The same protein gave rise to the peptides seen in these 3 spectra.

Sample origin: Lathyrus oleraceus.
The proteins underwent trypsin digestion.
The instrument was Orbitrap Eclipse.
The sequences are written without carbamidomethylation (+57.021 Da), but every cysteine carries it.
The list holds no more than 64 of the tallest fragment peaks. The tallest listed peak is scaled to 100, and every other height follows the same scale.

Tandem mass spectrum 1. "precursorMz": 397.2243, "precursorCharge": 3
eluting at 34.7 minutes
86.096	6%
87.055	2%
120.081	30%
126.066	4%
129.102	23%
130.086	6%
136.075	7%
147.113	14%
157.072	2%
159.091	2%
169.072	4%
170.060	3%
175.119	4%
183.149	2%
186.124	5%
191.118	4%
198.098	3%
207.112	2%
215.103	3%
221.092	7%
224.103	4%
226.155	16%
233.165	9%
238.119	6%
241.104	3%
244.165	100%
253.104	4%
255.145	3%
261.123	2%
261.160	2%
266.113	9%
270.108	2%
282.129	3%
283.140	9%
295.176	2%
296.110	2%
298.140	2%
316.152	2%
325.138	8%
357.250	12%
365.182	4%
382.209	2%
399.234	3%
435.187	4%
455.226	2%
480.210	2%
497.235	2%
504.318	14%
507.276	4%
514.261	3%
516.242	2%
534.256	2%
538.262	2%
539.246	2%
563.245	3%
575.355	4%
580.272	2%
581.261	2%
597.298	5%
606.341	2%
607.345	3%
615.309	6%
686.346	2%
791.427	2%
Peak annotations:
86.096,immonium L/I
87.055,a1
120.081,immonium F
129.102,y1-H2O
130.086,y1-NH3
147.113,y1
186.124,int. GK
191.118,b4-H2O 2+
215.103,int. VD
226.155,y2-H2O
233.165,int. FI-CO
244.165,y2
261.160,int. FI
283.140,b3-NH3
298.140,int. VDT-H2O
316.152,int. VDT
357.250,y3
382.209,b4-NH3
399.234,b4
435.187,int. DTAF
497.235,b5-NH3
504.318,y4
514.261,b5
575.355,y5
597.298,b6-H2O
615.309,b6
686.346,b7
791.427,y7
Best candidate: NGKVDTAFIPK 99%

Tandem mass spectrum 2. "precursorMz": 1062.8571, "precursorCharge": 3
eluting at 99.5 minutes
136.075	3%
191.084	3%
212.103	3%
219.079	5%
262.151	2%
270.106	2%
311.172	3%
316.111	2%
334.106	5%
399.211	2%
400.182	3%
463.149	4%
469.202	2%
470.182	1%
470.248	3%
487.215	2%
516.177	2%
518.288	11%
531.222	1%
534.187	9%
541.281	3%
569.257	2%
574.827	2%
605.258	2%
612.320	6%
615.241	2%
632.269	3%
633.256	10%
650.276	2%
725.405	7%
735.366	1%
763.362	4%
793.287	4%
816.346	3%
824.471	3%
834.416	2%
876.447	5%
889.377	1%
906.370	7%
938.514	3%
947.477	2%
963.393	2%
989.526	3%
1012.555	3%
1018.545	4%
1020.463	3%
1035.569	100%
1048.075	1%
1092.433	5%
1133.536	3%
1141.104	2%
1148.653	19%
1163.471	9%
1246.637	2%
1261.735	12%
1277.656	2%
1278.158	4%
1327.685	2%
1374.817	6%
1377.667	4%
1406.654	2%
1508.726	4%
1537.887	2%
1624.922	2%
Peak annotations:
136.075,immonium Y
191.084,a2
212.103,int. PN
219.079,b2
262.151,y2
270.106,b3-CH4SO
311.172,int. PNV
316.111,int. ADE
334.106,b3
399.211,y3
400.182,int. PSSQ
463.149,b4
470.248,y4
487.215,int. PSSQS
516.177,b5-H2O
518.288,y10 2+
534.187,b5
541.281,y5
569.257,b6-CH4SO
574.827,y11 2+
605.258,a6
612.320,y6
615.241,b6-H2O
633.256,b6
650.276,int. PSSQSY
725.405,y7
793.287,b7
824.471,y8
906.370,b8
938.514,y9
963.393,b9
1012.555,y19 2+
1018.545,y10-NH3
1035.569,y10
1048.075,y20 2+
1092.433,b10
1141.104,y22 2+
1148.653,y11
1163.471,b11
1261.735,y12
1277.656,y24 2+
1278.158,y24 2+ iso1
1374.817,y13
1537.887,y14
1624.922,y15
Best candidate: M(ox)ADEAVCIGEAPSSQSYLLIPNVLAAAHSR 99%

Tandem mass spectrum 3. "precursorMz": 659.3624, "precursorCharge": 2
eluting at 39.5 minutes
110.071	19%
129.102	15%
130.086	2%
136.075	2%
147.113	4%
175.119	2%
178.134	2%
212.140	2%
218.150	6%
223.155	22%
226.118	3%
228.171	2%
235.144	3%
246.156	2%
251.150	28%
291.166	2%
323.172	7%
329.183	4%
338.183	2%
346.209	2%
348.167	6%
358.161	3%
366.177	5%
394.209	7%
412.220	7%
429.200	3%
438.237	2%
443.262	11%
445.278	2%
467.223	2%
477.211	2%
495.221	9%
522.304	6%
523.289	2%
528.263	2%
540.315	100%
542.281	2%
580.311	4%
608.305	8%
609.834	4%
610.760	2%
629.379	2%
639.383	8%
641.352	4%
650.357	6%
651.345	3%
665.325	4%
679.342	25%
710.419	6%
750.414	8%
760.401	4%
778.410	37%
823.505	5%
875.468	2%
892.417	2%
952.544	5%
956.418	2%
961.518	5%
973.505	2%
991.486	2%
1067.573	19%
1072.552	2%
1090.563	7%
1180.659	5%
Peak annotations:
110.071,immonium H
129.102,y1-H2O
130.086,y1-NH3
147.113,y1
218.150,y2
223.155,a2
226.118,int. PQ
251.150,b2
323.172,int. PPQ
329.183,y3-NH3
338.183,a3
346.209,y3
348.167,b3-H2O
358.161,int. LDE
366.177,b3
394.209,int. PPQA
429.200,int. DELA
438.237,b8 2+
443.262,y4
467.223,a4
477.211,b4-H2O
495.221,b4
523.289,y5-NH3
540.315,y5
542.281,b10-NH3 2+
580.311,a5
608.305,b5
639.383,y6
650.357,p-H2O 2+
651.345,a6
679.342,b6
710.419,y7
750.414,a7
760.401,b7-H2O
778.410,b7
823.505,y8
875.468,b8
952.544,y9
1067.573,y10
1180.659,y11
Best candidate: HLDELAVPPQAK 99%

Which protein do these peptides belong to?
Biotin carboxylase (KIW84_070615, A0A9D4VGS8, Pisum sativum).

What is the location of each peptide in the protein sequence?
MADEAVCIGEAPSSQSYLLIPNVLAAAHSR (116-145), NGKVDTAFIPK (505-515), HLDELAVPPQAK (516-527).

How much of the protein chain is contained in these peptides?
Sequence coverage: 53/554 residues, 10%.